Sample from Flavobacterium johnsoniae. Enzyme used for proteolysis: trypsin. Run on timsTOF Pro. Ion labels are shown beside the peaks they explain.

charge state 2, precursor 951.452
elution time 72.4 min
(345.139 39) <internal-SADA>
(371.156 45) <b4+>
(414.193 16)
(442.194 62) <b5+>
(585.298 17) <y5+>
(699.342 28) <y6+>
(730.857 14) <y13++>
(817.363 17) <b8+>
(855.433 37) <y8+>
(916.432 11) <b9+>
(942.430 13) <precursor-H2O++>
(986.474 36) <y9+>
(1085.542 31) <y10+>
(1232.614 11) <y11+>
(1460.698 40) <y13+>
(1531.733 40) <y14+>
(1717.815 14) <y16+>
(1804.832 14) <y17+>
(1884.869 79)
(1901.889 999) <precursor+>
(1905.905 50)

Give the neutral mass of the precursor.
1900.889 Da, found by subtracting 1.00728 from the m/z and multiplying the difference by 2.

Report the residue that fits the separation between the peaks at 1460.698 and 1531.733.
Subtraction gives 71.035, which matches the residue mass of alanine (A) (71.037).

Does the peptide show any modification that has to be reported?
No, none.

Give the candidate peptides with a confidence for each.
PSADAPMFVMGVNHETAK - firm, 99%